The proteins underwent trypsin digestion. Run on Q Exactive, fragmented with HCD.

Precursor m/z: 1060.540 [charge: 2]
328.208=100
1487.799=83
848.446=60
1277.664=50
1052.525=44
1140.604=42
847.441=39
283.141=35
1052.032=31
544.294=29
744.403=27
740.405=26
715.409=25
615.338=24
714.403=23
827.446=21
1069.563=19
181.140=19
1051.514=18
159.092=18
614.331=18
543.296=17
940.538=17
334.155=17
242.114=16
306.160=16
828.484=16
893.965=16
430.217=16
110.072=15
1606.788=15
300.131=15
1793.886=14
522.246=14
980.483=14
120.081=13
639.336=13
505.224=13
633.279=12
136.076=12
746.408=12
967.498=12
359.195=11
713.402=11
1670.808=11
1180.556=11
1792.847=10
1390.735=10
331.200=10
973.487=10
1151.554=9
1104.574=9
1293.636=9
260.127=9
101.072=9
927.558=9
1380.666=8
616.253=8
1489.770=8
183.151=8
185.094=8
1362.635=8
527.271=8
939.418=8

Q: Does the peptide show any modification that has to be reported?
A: Yes, a heavy SILAC label on R18.

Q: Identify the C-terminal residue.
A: Arginine (R)

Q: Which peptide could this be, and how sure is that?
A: WFNGQPIHAELSPVTDFR(+6) [0.99]

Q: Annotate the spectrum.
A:
y1 +R(+6): 181.140
y2 +F: 328.208
y6: 740.405
y7 +S: 827.446
y9 +EL: 1069.563
y10 +A: 1140.604
y11 +H: 1277.664
y11²⁺: 639.336
y12 +I: 1390.735
y13 +P: 1487.799
y13²⁺: 744.403
y16²⁺ +NGQ: 893.965
y17²⁺ +F: 967.498
b2 +WF: 334.155
b4 +NG: 505.224
b5 +Q: 633.279
b8 +PIH: 980.483
b9 +A: 1051.514
b10 +E: 1180.556
b11 +L: 1293.636
b12 +S: 1380.666
b5-NH3: 616.253
a2: 306.160
prec-NH3²⁺: 1052.032
int. SP: 185.094
int. GQP: 283.141
int. NGQ: 300.131
Imm-Q: 101.072
Imm-H: 110.072
Imm-F: 120.081
Imm-W: 159.092
prec-NH3²⁺ iso1: 1052.525

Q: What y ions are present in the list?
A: y1, y2, y6, y7, y9, y10, y11, y12, y13, y16 and y17.

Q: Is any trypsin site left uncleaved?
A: Zero.